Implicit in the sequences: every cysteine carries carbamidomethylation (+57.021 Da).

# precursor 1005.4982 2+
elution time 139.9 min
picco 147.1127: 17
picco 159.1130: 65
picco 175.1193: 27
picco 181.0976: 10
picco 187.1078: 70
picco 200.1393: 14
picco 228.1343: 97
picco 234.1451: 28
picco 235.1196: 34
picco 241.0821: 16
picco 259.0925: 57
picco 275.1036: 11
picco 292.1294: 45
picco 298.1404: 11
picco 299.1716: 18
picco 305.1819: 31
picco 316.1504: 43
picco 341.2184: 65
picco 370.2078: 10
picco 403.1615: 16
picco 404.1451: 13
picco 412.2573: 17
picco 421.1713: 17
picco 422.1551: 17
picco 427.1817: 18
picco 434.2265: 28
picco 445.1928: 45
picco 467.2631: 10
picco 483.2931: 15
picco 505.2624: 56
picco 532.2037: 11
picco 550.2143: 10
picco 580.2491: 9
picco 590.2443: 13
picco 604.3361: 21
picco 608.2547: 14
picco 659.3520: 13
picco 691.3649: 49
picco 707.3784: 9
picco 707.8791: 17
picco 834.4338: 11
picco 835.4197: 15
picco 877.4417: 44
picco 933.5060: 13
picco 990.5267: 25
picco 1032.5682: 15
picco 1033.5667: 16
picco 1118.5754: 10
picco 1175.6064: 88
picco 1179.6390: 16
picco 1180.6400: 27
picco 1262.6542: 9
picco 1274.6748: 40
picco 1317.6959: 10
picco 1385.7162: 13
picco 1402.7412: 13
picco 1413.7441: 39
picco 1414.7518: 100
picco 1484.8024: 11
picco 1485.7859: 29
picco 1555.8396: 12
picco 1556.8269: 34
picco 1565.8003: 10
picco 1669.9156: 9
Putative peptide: SVEEYQVGQLWSVAEASK
Estimated probability: 0.99
Competing matches: n/a
Formula: C89H136N22O31 | Calculated monoisotopic mass: 2008.9742 Da | Intensity explained: 63% | From protein: Phosphatidylinositol transfer protein N-terminal domain-containing protein (CELE_Y54F10AR.1, Q965T2) | Residues: 13-30 | Measured neutral mass: 2008.982 Da | Peptide ends: one end was not made by the enzyme | Residues the ladder does not order: S1-V2
Identified fragments: 147.1127 [y1]; 159.1130 [a2]; 187.1078 [b2]; 200.1393 [int. QV-CO]; 228.1343 [int. QV]; 234.1451 [y2]; 241.0821 [int. EE-H2O]; 259.0925 [int. EE]; 292.1294 [int. YQ]; 298.1404 [b3-H2O]; 299.1716 [int. GQL]; 305.1819 [y3]; 316.1504 [b3]; 403.1615 [int. EYQ-H2O]; 404.1451 [int. EEY-H2O]; 421.1713 [int. EYQ]; 422.1551 [int. EEY]; 427.1817 [b4-H2O]; 434.2265 [y4]; 445.1928 [b4]; 505.2624 [y5]; 550.2143 [int. EEYQ]; 590.2443 [b5-H2O]; 604.3361 [y6]; 608.2547 [b5]; 691.3649 [y7]; 877.4417 [y8]; 990.5267 [y9]; 1118.5754 [y10]; 1175.6064 [y11]; 1274.6748 [y12]; 1385.7162 [y13-NH3]; 1402.7412 [y13]; 1565.8003 [y14]

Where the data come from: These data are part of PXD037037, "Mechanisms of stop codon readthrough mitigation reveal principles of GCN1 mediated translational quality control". The study covers Caenorhabditis elegans and Homo sapiens. Digestion protease: trypsin. MS/MS on Q Exactive HF, fragmentation by HCD.